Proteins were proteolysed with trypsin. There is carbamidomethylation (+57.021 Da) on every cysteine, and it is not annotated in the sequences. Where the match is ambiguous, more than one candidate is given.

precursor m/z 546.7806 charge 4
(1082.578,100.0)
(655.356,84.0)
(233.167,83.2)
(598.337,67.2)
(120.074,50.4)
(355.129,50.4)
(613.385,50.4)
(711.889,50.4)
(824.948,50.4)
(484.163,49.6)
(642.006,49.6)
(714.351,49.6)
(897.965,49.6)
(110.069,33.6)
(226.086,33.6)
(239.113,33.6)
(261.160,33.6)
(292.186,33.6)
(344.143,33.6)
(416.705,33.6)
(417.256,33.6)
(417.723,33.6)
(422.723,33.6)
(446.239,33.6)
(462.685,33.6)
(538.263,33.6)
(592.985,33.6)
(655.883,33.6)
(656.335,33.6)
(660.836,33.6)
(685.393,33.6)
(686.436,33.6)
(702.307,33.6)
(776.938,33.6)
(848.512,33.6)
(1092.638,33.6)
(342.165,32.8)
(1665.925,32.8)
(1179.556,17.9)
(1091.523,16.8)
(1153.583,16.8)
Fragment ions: 422.723 (y7++); 1082.578 (y9 +TH); 598.337 (y10++ +L); 655.356 (y11++ +N); 711.889 (y12++ +I); 1665.925 (y14 +NE); 897.965 (y15++ +E); 642.006 (y16+++ +E); 261.160 (b2 +LF); 714.351 (y6-NH3); 824.948 (y14-NH3++); 233.167 (a2); 239.113 (internal TH); 110.069 (Imm-H)
Peptide matches:
1. LFEENEINLTHIESRPSR: probable
Modifications: none
Formula: C94H150N28O32
Precursor error: -1.7 ppm
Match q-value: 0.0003
Stretches of unproven order: L1-F2, N5-E6, T10-H11, I12-R18